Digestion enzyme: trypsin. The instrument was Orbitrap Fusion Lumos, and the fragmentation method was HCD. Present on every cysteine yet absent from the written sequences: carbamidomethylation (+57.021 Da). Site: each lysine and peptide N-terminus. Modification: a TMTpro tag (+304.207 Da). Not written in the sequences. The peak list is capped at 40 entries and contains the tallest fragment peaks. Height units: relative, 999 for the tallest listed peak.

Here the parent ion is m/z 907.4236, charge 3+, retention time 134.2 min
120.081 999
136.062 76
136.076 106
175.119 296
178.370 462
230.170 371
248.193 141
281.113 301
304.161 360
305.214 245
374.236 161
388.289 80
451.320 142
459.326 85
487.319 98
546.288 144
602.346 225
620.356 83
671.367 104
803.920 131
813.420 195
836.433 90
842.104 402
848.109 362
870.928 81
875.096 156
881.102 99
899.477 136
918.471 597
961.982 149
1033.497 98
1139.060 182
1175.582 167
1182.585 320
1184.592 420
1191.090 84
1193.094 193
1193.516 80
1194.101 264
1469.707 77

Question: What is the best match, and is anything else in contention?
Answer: S(ph)LDS(ph)LDKCDMQILEER
Probability: 99%
Close rivals: none

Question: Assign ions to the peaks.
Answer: y7 = 918.471, y2 = 304.161, y1 = 175.119, intact tag = 305.214, b3-H3PO4 = 602.346, y10++ = 813.420, y13-H3PO4++ = 961.982, y4 = 546.288, y8 = 1033.497, b2-H3PO4 = 487.319, y11++ = 870.928

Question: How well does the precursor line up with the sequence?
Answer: Since the calculated m/z is 907.4238, the error works out to -0.2 ppm.

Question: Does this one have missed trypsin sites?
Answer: 1 left uncut: after K7.

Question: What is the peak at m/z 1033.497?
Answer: m/z 1033.497: y8, the last 8 residues (DMQILEER), charge 1+.

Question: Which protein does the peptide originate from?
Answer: Protein furry homolog (Fry, E9Q8I9), residues 2495 to 2510.